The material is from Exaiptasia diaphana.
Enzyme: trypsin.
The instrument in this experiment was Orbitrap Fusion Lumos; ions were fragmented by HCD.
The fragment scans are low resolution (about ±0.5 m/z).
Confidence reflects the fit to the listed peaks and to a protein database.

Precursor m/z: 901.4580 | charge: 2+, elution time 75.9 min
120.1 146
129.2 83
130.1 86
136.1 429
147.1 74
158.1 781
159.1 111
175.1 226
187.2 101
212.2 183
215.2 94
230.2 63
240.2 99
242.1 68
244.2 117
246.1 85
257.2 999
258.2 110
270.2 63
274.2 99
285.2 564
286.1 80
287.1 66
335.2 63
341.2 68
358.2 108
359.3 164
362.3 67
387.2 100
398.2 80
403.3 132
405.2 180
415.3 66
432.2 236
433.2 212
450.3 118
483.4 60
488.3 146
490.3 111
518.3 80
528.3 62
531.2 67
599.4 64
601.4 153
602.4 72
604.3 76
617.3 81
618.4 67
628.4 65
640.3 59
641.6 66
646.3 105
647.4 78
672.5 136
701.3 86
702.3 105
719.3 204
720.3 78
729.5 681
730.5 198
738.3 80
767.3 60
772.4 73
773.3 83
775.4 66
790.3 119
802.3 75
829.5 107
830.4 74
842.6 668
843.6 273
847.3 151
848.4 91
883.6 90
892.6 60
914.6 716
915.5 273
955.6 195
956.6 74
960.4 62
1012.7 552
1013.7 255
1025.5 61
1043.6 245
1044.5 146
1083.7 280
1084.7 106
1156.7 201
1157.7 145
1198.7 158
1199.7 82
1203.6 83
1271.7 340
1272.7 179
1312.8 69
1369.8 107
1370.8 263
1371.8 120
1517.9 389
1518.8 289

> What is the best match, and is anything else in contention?
[Gln->pyro-Glu]-QSAYGNDAGIIGALELAR
Assignment confidence: secure, 99%

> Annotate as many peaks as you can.
136.1: imm. Y
158.1: y1-NH3+
175.1: y1+
242.1: a3+
246.1: y2+
270.2: b3+
341.2: y3-H2O+
359.3: y3+
405.2: a4+
415.3: b4-H2O+
433.2: b4+
488.3: y4+
490.3: b5+
601.4: y5+
602.4: y5+ M+1
604.3: b6+
672.5: y6+
701.3: b7-H2O+
702.3: b7-NH3+
719.3: b7+
720.3: b7+ M+1
729.5: y7+
730.5: y7+ M+1
772.4: b8-H2O+
773.3: b8-NH3+
790.3: b8+
842.6: y8+
843.6: y8+ M+1
847.3: b9+
848.4: b9+ M+1
892.6: prec-H2O++
955.6: y9+
956.6: y9+ M+1
960.4: b10+
1012.7: y10+
1013.7: y10+ M+1
1083.7: y11+
1084.7: y11+ M+1
1198.7: y12+
1199.7: y12+ M+1
1312.8: y13+
1369.8: y14+

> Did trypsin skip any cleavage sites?
Count: 0.